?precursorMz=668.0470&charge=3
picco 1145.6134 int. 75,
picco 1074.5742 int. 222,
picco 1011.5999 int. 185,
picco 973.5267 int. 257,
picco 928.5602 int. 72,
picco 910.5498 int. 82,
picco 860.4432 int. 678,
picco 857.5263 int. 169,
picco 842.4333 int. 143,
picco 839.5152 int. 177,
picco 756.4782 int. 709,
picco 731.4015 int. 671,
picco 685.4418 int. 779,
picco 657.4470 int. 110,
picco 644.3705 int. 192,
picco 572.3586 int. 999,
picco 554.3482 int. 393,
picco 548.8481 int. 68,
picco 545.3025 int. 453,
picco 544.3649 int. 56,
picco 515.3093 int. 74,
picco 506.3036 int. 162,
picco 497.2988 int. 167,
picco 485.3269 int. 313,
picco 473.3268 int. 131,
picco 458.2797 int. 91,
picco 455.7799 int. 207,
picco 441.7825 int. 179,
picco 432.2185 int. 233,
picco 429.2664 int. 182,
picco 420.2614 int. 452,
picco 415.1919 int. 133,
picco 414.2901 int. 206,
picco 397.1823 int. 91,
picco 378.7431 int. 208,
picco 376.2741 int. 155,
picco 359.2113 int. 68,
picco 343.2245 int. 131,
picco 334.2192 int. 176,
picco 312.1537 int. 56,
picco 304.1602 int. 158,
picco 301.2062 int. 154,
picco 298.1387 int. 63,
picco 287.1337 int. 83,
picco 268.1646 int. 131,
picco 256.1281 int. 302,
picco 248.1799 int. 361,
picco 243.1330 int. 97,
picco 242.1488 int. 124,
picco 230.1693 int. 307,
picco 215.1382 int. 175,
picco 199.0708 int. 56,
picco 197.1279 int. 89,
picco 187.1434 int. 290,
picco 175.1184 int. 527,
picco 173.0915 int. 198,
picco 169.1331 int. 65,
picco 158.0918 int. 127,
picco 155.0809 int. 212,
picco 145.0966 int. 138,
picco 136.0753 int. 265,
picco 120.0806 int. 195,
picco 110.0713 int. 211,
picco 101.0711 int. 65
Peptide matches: {"(tmt)-ALASLATATLESVIQER": "99%"}
Formula: C84[13C]4H153N22[15N]O29 | Precursor mass error: -5.9 ppm | Intensity explained: 70% | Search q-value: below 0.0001 | Protein match: DNA-directed RNA polymerase III subunit RPC3 (Polr3c, Q9D483) | Location: 340-356 | Stretches of unproven order: none
What each peak is:
b4	572.3586
b5	685.4418
b6	756.4782
y7	860.4432
y6	731.4015
y1	175.1184
y4	545.3025
b4-H2O	554.3482
b3	485.3269
tag ion	230.1693
int. TL-CO	187.1434
y8	973.5267
y3	432.2185
y9	1074.5742
int. AT-H2O	155.0809
b2	414.2901
int. AT	173.0915
y5	644.3705
b9-H2O	1011.5999
b7-H2O	839.5152
int. TL	215.1382
b7	857.5263
y2	304.1602
b1	301.2062
y7-H2O	842.4333
int. AT-CO	145.0966
y3-NH3	415.1919
y1-NH3	158.0918
int. IQ	242.1488
a5	657.4470
int. LE	243.1330
int. TL-H2O	197.1279
y2-NH3	287.1337
b8-H2O	910.5498
y10	1145.6134
b8	928.5602
imm(Q)	101.0711
a4	544.3649

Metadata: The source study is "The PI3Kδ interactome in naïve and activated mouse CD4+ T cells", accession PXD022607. The sample originates from Mus musculus. Recorded for this sample: material: CD4+ T cell blasts; extract: streptavidin affinity purification; mixed: p110δ-AviTag vs control pull-down, unstimulated vs TCR-stimulated. Digestion: trypsin. The mass spectrometer used was Q Exactive Plus, with HCD as the fragmentation method.